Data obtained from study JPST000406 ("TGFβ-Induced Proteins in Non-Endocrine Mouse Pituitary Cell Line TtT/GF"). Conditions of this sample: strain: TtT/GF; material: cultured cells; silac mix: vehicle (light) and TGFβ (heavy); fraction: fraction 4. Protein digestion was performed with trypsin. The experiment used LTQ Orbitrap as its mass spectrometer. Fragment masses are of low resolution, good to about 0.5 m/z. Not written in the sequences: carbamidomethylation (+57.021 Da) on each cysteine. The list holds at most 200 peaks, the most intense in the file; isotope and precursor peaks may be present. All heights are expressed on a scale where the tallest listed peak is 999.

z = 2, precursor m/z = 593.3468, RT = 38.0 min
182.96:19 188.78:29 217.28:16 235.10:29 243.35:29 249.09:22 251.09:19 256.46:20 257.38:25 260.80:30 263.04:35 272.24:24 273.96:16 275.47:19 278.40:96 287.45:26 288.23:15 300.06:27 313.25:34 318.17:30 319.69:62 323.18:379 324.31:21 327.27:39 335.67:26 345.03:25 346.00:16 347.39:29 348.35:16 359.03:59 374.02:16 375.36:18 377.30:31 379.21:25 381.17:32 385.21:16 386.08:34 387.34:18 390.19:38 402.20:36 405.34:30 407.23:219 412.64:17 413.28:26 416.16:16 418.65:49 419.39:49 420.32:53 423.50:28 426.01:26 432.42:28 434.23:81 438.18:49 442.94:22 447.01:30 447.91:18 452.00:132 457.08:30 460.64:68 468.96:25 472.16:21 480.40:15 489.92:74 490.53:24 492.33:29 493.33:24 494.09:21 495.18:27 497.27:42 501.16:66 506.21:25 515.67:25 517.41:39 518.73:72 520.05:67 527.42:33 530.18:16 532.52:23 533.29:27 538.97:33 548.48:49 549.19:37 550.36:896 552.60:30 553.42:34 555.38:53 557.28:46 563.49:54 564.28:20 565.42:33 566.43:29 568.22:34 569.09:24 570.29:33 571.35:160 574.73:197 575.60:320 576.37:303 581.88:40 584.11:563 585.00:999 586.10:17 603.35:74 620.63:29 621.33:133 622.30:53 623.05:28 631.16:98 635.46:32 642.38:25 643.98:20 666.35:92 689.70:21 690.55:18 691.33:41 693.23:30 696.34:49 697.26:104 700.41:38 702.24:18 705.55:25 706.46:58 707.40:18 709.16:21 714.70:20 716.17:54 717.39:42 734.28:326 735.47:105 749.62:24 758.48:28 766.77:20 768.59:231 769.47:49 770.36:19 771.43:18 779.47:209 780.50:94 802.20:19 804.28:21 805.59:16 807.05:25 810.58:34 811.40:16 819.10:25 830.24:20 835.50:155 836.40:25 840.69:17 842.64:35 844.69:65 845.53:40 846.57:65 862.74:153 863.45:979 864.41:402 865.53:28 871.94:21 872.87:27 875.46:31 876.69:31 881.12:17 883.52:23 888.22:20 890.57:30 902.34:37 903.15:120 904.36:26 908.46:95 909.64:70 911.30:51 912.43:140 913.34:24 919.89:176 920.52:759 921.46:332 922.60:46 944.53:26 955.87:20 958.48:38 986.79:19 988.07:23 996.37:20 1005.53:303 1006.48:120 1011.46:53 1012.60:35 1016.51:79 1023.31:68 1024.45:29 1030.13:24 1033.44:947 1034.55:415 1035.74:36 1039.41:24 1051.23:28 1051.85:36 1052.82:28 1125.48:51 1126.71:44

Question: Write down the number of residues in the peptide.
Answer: Its length is 10 residues.

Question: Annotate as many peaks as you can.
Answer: 323.18 y3 +GIK[+6.0201], 565.42 y5 +LE, 666.35 y6 +T, 779.47 y7 +L, 908.46 y8 +E, 278.40 b2 +R[+6.0201]D, 407.23 b3 +E, 621.33 b5 +LT, 734.28 b6 +L, 863.45 b7 +E, 920.52 b8 +G, 1033.44 b9 +I, 434.23 y4-H2O, 379.21 a3, 835.50 a7, 452.00 y4 or b8-H2O^2+, 584.11 precursor-H2O^2+, 622.30 b5 isotope, 735.47 b6 isotope, 780.50 y7 isotope, 864.41 b7 isotope, 909.64 y8 isotope, 921.46 b8 isotope, 1034.55 b9 isotope

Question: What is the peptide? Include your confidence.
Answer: R[+6.0201]DELTLEGIK[+6.0201] (0.99)

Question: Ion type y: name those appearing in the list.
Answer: y3, y5, y6, y7 and y8.

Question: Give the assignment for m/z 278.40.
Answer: The identity of the m/z 278.40 peak is b2: the first 2 residues (RD), charge 1+.

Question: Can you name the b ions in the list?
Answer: b2, b3, b5, b6, b7, b8 and b9.

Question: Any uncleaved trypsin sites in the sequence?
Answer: Missed sites: 0.